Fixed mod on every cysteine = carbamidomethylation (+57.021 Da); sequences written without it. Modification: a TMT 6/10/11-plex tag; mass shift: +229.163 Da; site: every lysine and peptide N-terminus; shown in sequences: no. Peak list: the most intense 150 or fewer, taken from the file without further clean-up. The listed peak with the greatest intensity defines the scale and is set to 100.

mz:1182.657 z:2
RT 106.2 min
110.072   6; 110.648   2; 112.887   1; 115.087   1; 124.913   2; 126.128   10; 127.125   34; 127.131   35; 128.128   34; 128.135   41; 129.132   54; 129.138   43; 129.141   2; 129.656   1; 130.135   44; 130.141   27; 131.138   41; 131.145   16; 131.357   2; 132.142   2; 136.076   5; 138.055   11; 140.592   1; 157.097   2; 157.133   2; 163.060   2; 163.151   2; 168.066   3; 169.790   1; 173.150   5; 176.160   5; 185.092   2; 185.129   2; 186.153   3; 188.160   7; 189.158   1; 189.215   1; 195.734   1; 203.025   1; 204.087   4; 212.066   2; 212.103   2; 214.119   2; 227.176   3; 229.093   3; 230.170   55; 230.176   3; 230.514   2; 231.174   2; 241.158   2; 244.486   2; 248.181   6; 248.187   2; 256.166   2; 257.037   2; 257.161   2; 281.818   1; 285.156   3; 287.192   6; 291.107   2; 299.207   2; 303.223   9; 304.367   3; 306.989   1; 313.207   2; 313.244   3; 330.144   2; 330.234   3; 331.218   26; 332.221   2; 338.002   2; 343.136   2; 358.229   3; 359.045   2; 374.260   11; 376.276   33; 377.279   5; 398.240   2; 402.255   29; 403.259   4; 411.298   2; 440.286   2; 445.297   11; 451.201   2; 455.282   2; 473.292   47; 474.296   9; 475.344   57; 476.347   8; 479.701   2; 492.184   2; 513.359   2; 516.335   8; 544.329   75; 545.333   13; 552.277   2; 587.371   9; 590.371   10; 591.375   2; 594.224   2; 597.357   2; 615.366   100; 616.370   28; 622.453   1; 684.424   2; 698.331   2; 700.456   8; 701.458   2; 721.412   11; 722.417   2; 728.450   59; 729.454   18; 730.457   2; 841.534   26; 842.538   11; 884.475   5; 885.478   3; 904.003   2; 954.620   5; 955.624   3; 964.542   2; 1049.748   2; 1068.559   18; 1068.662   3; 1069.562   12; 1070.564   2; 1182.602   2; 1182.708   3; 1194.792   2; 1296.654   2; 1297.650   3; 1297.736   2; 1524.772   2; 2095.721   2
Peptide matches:
1. TAAAAIILNNNPSYMDVK	99%
Mods: only the fixed ones; Theoretical neutral mass: 2363.2925 Da; Explained intensity: 88%; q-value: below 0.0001; From protein: Microsomal triglyceride transfer protein large subunit (MTTP, P55157); Location: 541-558; Observed mass: 2363.299 Da
Ion assignments:
y1 +K 376.276
y2 +V 475.344
y3 +D 590.371
y4 +M 721.412
y5 +Y 884.475
y7 +PS 1068.559
y9 +NN 1296.654
b1 +T 331.218
b2 +A 402.255
b3 +A 473.292
b4 +A 544.329
b5 +A 615.366
b6 +I 728.450
b7 +I 841.534
b8 +L 954.620
b9 +N 1068.662
b3-H2O 455.282
b5-H2O 597.357
a1 303.223
a2 374.260
a3 445.297
a4 516.335
a5 587.371
a6 700.456
internal PS-CO 157.097
internal AI-CO 157.133
internal PS 185.092
internal AI 185.129
internal NP 212.103
internal AAA 214.119
internal II 227.176
internal NN 229.093
internal AAI 256.166
internal AAAA 285.156
internal NNN 343.136
internal AIIL 411.298
internal PSYMD 594.224
immonium Y 136.076
tag ion 230.170
tag reporter 126.128
tag reporter 127.125
tag reporter 127.131
tag reporter 128.128
tag reporter 128.135
tag reporter 129.132
tag reporter 129.138
tag reporter 129.141
tag reporter 130.135
tag reporter 130.141
tag reporter 131.138
tag reporter 131.145
tag reporter M+1 132.142
tag ion M+1 231.174
b1 M+1 332.221
y1 M+1 377.279
b2 M+1 403.259
b3 M+1 474.296
y2 M+1 476.347
b4 M+1 545.333
y3 M+1 591.375
b5 M+1 616.370
a6 M+1 701.458
y4 M+1 722.417
b6 M+1 729.454
b6 M+2 730.457
b7 M+1 842.538
y5 M+1 885.478
b8 M+1 955.624
y7 M+1 1069.562
y7 M+2 1070.564
y9 M+1 1297.650

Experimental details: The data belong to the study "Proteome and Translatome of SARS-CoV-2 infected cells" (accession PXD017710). Species of origin: Homo sapiens. Experimental condition: run type: fraction series; material: cells; fraction: 6. The peptides result from digestion with trypsin. Peptides were fragmented with HCD and the spectra were recorded on Q Exactive HF.